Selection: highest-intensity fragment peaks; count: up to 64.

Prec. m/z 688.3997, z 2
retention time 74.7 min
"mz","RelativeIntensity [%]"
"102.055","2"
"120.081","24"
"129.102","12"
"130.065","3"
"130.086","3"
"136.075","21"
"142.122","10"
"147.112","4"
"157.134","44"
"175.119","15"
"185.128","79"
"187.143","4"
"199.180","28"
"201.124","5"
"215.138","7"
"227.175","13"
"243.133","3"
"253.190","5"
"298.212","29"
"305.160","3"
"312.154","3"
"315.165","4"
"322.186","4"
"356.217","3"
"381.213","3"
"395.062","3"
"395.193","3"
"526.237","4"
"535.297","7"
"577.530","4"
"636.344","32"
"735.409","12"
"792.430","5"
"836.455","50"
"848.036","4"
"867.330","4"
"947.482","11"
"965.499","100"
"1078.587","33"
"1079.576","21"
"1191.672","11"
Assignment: ALLIETVTNVFR (99%)
Modifications: none
Chemical formula: C63H106N16O18
Calculated monoisotopic mass: 1374.7871 Da
Error: -1.6 ppm
Backbone bonds with an ion: 9 of 11
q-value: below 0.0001
Source protein: Histidine--tRNA ligase (hisS, A0AA87NP12)
Protein positions: 33-44
Order not fixed by the main ion series: A1-L2, N9-V10
Annotated peaks:
102.055  imm. E
120.081  imm. F
157.134  a2
175.119  y1
185.128  b2
199.180  int. LL-CO
201.124  int. TV
215.138  int. IE-CO
227.175  int. LL
243.133  int. IE
298.212  b3
305.160  y2-NH3
315.165  int. VTN
322.186  y2
356.217  int. LIE
535.297  y4
636.344  y5
735.409  y6
836.455  y7
965.499  y8
1078.587  y9
1191.672  y10

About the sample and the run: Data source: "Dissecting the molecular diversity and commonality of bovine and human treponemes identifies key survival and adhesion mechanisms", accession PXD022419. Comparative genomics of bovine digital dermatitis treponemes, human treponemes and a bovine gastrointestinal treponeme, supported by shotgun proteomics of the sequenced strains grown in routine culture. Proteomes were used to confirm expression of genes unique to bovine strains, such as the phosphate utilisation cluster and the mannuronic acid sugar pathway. Sample conditions: material: cell pellet. The digesting enzyme was trypsin. The spectra were recorded on Q Exactive.